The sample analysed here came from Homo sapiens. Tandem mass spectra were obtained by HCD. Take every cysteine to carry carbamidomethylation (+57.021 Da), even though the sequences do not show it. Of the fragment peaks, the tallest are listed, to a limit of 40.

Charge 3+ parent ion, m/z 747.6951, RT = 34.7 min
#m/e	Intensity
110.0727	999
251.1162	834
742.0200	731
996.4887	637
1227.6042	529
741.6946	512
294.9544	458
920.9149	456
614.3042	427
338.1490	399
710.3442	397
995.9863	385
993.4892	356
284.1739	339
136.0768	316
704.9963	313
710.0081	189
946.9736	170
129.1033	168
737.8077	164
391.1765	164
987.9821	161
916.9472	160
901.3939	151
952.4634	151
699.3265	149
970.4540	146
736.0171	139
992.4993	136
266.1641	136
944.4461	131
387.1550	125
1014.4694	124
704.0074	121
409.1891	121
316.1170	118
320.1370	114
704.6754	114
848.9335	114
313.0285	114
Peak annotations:
284.1739  y2
993.4892  y8
1227.6042  y10
614.3042  y10++
916.9472  y15++
952.4634  y16++
995.9863  y17++
710.0081  y18+++
251.1162  b2
338.1490  b3
409.1891  b4
901.3939  b8
1014.4694  b9
129.1033  y1-H2O
266.1641  y2-H2O
320.1370  b3-H2O
391.1765  b4-H2O
920.9149  b16-H2O++
970.4540  b17-H2O++
741.6946  parent-H2O+++
742.0200  parent-NH3+++
110.0727  imm(H)
136.0768  imm(Y)
710.3442  y18+++ 13C
996.4887  y17++ 13C
Best hit: [Acetyl]-AHSAYQSNLPHNYTMTVHK
Estimated confidence: probable, 90%
Elemental formula: C98H145N29O30S
Monoisotopic mass: 2240.0433 Da
Error: +9.0 ppm
Bonds covered: 8 of 18
Order taken from the database: Y5-N8, P10-H11, N12-V17, H18-K19